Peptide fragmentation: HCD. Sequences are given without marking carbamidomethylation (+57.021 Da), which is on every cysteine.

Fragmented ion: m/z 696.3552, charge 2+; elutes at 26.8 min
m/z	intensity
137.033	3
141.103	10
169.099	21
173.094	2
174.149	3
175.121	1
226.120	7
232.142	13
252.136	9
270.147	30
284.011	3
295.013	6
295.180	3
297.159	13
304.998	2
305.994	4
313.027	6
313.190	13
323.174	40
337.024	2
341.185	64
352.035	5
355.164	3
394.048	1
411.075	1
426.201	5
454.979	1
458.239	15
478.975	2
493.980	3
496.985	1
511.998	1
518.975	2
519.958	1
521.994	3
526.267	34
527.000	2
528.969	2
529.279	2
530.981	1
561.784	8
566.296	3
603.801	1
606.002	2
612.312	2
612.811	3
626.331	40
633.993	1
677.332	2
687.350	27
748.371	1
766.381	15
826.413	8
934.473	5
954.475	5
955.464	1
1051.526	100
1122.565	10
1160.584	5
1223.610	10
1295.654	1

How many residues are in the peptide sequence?
14 residues long.

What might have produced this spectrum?
PATAPQEAPAPEGR [99%]

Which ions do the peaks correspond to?
- y1 +R, 175.121
- y2 +G, 232.142
- y4 +PE, 458.239
- y5 +A, 529.279
- y6 +P, 626.331
- y8 +EA, 826.413
- y9 +Q, 954.475
- y10 +P, 1051.526
- y10++, 526.267
- y11 +A, 1122.565
- y11++, 561.784
- y12 +T, 1223.610
- y12++, 612.312
- b2 +PA, 169.099
- b3 +T, 270.147
- b4 +A, 341.185
- b6 +PQ, 566.296
- b8 +EA, 766.381
- b10 +PA, 934.473
- y12-NH3++, 603.801
- b3-H2O, 252.136
- b4-H2O, 323.174
- b7-H2O, 677.332
- b8-H2O, 748.371
- a2, 141.103
- a4, 313.190
- prec-H2O++, 687.350
- int(AT), 173.094
- int(PQ), 226.120
- int(APQ), 297.159
- int(PQE), 355.164
- int(APQE), 426.201

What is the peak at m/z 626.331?
The peak at m/z 626.331 is assigned to y6, which represents the last 6 residues (PAPEGR), charge 1+.